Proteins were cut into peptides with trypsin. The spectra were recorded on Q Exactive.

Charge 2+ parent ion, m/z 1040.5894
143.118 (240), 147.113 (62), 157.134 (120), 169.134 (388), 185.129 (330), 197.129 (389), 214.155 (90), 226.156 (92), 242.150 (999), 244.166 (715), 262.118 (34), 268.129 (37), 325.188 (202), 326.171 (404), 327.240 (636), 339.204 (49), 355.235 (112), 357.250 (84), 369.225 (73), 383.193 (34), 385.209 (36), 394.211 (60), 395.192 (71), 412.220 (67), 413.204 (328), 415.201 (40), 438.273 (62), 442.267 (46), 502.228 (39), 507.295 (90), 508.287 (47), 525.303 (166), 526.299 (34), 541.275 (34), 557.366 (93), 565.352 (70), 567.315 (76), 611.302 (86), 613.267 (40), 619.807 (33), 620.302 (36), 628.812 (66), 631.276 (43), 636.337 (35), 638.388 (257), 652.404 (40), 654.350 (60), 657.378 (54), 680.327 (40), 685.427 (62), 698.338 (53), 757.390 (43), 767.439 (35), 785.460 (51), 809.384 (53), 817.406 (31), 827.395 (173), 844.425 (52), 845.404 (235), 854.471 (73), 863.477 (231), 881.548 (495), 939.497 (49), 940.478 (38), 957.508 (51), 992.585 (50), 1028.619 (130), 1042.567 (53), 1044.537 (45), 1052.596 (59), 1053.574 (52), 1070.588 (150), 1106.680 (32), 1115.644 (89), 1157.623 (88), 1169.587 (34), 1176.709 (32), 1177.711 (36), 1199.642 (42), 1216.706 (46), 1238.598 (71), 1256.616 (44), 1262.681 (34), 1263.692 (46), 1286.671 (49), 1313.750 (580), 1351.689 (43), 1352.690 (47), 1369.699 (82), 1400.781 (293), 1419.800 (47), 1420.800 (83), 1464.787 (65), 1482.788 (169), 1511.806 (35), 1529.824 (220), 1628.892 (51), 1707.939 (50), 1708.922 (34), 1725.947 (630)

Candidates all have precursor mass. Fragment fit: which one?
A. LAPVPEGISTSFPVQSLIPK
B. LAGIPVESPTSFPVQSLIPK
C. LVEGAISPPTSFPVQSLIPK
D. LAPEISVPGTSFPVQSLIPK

B; LAGIPVESPTSFPVQSLIPK. Matching the b and y ions to the spectrum gives 11 for A, 21 for B, 13 for C and 11 for D.

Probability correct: 99%
Peak assignments: 147.113 y1; 157.134 a2; 169.134 PV-CO internal; 185.129 b2; 197.129 PV internal; 214.155 a3; 226.156 y2-H2O; 242.150 b3; 244.166 y2; 325.188 PVQ internal; 326.171 PVE internal; 327.240 a4; 339.204 AGIP internal; 355.235 b4; 357.250 y3; 412.220 PVQS internal; 413.204 PVES internal; 442.267 QSLI internal; 525.303 PVQSL internal; 557.366 y5; 611.302 PVESPT internal; 638.388 PVQSLI internal; 657.378 y12 2+; 685.427 y6; 767.439 b8; 854.471 y16-H2O 2+; 863.477 y16 2+; 881.548 y8; 1028.619 y9; 1115.644 y10; 1199.642 b12; 1216.706 y11; 1313.750 y12; 1400.781 y13; 1511.806 y14-H2O; 1529.824 y14; 1628.892 y15; 1707.939 y16-H2O; 1708.922 y16-NH3; 1725.947 y16